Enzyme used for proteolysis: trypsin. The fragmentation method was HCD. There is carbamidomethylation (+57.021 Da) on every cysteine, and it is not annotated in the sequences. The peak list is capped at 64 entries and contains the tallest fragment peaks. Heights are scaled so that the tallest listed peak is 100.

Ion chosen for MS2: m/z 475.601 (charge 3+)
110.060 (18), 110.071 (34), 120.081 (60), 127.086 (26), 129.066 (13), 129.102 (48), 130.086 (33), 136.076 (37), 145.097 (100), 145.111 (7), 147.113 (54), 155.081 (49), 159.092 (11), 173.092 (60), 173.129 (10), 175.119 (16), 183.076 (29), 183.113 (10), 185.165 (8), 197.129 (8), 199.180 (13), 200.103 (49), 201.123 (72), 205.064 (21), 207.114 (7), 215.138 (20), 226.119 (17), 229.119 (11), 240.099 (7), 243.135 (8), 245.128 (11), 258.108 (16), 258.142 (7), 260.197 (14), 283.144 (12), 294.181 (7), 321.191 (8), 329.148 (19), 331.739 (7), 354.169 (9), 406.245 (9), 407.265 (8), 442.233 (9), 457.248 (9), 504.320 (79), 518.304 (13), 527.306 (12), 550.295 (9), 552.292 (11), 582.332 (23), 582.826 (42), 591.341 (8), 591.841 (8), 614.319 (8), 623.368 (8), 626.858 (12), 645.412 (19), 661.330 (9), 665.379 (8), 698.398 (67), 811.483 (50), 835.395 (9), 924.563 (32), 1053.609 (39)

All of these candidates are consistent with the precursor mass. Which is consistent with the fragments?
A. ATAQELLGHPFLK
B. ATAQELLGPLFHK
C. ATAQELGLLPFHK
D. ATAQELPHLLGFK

Option: A; peptide: ATAQELLGHPFLK. In terms of matched b and y ions, the counts are 15 for A, 12 for B, 11 for C and 11 for D.

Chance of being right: 0.99
Peaks accounted for:
a2: 145.10
y4: 504.32
y6: 698.40
Imm-F: 120.08
b2: 173.09
y1: 147.11
y7: 811.48
b2-H2O: 155.08
int AQ: 200.10
y1-H2O: 129.10
y10-NH3^2: 582.83
y9: 1053.61
Imm-H: 110.07
y1-NH3: 130.09
y8: 924.56
y10-H2O^2: 582.33
int EL-CO: 215.14
int AQE: 329.15
b3-H2O: 226.12
int QE: 258.11
y2: 260.20
y9-H2O^2: 518.30
y11^2: 626.86
y9^2: 527.31
int PF: 245.13
y7^2: 406.25
int AQEL: 442.23
b6: 614.32
y3: 407.27
int EL: 243.14
y10^2 iso1: 591.84
y10^2: 591.34
y5^2: 321.19
int QE-H2O: 240.10